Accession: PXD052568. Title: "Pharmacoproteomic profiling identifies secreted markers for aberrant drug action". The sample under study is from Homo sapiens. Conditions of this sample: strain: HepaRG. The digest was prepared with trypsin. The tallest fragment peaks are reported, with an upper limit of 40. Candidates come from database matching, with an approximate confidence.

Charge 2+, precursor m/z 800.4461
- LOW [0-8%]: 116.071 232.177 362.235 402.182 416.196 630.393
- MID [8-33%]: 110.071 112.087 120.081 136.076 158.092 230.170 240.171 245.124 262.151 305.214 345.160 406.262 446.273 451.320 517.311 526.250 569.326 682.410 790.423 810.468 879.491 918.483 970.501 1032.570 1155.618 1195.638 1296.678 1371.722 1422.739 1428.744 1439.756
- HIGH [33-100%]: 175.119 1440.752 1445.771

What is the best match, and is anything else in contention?
[+304.2071]-TYIQC[+57.0215]IAAISR (confidence 0.99)

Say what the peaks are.
175.119: y1, 682.410: b3, 569.326: b2, 406.262: b1, 970.501: b5, 245.124: y2-NH3, 305.214: whole tag, 810.468: b4, 517.311: y5, 262.151: y2, 112.087: imm(R-NH3), 158.092: y1-NH3, 446.273: y4, 790.423: y7, 136.076: imm(Y), 345.160: int(C[+57.0215]IA), 918.483: y8, 402.182: int(IQC[+57.0215]), 416.196: int(C[+57.0215]IAA), 630.393: y6

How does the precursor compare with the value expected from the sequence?
Error +0.1 ppm vs. calculated m/z 800.4460.

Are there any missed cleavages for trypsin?
No missed sites.

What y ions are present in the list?
y1, y2, y4, y5, y6, y7 and y8.

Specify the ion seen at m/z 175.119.
For m/z 175.119, the assignment is y1: the last residue (R), charge 1+.